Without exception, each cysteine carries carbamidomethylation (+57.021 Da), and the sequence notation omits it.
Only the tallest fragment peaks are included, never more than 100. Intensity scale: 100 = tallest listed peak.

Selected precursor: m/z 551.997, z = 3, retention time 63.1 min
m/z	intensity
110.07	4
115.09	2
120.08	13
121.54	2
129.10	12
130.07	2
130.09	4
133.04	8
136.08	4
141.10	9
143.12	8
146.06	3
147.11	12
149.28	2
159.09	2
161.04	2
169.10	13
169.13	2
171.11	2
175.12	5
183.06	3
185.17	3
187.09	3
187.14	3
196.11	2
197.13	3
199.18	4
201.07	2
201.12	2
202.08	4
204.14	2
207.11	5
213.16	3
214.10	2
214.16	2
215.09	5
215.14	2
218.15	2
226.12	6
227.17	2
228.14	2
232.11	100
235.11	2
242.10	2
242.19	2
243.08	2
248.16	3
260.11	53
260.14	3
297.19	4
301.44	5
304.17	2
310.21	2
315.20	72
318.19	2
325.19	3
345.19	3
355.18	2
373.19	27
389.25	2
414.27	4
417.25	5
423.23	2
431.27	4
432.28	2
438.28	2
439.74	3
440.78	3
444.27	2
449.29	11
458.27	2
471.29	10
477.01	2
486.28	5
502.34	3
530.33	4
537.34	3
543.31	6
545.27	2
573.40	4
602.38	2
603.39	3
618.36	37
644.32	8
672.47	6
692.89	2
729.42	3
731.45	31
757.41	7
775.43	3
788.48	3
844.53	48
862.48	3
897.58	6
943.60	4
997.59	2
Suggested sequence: KLTDEGIPQVIVLTK (confidence 0.90)
Modifications: none
Bonds covered: 7 of 14
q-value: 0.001
From protein: Interferon-induced protein 44-like (ifi44a1, E7F125)
Residues: 199-213
Protein's organism: Danio rerio
Order not fixed by the main ion series: K1-L2, T3-G6, P8-Q9, I11-L13
Peak labels:
147.11  y1
248.16  y2
573.40  y5
672.47  y6
897.58  y8
449.29  y8^2
242.19  b2
644.32  b6
757.41  b7
129.10  y1-18
130.09  y1-17
440.78  y8-17^2
729.42  a7
Another precursor seems to contribute: CVLIFGVPAK, charge 2, m/z 552.32; its peaks: y2 218.15, b2 260.11, y3 315.20, b3 373.19, y4 414.27, y5 471.29, b4 486.28, y6 618.36, y7 731.45, y8 844.53, y9 943.60

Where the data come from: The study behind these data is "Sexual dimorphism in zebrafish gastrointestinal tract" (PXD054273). Sample: Danio rerio. Sample details: material: gastrointestinal tract. Enzyme used for proteolysis: trypsin. Instrument: Q Exactive HF, HCD.